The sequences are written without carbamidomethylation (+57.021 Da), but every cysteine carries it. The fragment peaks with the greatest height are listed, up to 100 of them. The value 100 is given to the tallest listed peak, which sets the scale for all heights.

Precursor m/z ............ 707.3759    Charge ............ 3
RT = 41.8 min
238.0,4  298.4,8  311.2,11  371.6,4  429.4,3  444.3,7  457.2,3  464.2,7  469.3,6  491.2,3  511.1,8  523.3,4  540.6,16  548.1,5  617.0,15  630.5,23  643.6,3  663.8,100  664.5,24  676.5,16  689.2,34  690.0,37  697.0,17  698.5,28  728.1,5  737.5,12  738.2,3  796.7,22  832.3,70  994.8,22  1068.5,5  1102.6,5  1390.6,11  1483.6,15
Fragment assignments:
- y4, 457.2
- y10, 1068.5
- y12++, 690.0
- b6++, 371.6
- b11++, 697.0
- b13++, 796.7
- b14++, 832.3
- b17++, 994.8
- b17+++, 663.8
ID: ELRDNNYM(ox)KIVSLAPEVL
How sure: 0.90
Mods: oxidation on M8 | Elemental formula: C93H154N24O30S | Monoisotopic mass: 2119.0983 Da | Precursor error: +3.5 ppm | Intensity explained: 51% | Bond coverage: 6 of 17 | Source protein: Large ribosomal subunit protein uL14 (rplN, A0A2T5IP84) | Observed mass: 2119.106 Da

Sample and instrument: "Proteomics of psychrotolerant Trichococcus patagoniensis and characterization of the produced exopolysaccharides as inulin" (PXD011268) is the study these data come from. The sample analysed here came from Trichococcus patagoniensis. Sample details: strain: DSM 18806T; material: cells; treatment: growth at 30 °C; extract: French press lysate, in-gel tryptic digest; fraction: gel slice d. Cleaved with trypsin. Data were collected with CID fragmentation on LTQ Orbitrap. The fragment scans are low resolution (about ±0.5 m/z).